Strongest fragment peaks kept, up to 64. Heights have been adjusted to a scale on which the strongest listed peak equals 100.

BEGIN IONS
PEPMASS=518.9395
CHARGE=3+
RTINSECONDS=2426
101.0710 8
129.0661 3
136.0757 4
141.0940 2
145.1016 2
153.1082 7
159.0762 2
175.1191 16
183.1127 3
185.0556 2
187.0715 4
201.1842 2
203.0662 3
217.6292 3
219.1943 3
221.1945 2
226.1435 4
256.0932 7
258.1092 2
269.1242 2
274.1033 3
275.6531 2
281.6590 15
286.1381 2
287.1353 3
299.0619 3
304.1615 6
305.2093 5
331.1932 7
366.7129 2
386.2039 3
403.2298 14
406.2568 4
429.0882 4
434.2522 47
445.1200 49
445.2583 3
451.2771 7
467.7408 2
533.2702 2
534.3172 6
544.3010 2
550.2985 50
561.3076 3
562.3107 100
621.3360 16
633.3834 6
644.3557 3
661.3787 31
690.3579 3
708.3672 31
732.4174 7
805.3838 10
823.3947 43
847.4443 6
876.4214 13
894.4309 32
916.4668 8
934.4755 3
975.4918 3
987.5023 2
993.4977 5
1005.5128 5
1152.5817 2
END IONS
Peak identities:
- y1, 175.1191
- y2, 304.1615
- y3, 403.2298
- y4, 550.2985
- y4^2+, 275.6531
- y5, 621.3360
- y6, 708.3672
- y7, 823.3947
- y8, 894.4309
- y9, 993.4977
- b1, 434.2522
- b2, 562.3107
- b3, 661.3787
- b4, 732.4174
- b5, 847.4443
- b6, 934.4755
- b7, 1005.5128
- b8, 1152.5817
- y2-NH3, 287.1353
- y3-NH3, 386.2039
- y4-NH3, 533.2702
- y6-H2O, 690.3579
- y7-H2O, 805.3838
- y8-H2O, 876.4214
- y9-H2O, 975.4918
- b2-H2O, 544.3010
- b3-NH3, 644.3557
- b6-H2O, 916.4668
- b7-H2O, 987.5023
- a1, 406.2568
- a2, 534.3172
- a3, 633.3834
- int SA, 159.0762
- int N[+0.9840]S-H2O, 185.0556
- int AN[+0.9840], 187.0715
- int N[+0.9840]S, 203.0662
- int AN[+0.9840]S-H2O, 256.0932
- int AN[+0.9840]S, 274.1033
- int VAN[+0.9840], 286.1381
- imm. Q, 101.0710
- tag ion, 305.2093
Top candidate: [+304.2054]-EQVAN[+0.9840]SAFVER (near certain)
Intensity explained: 80%; Backbone bonds with an ion: 10 of 10; Observed mass: 1553.797 Da

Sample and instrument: The sample originates from Rattus rattus. Sample details: material: INS-1E insulinoma cells; strain: INS-1E. Enzymatic digestion was performed using trypsin. The instrument was LTQ Orbitrap Velos, and the fragmentation method was HCD.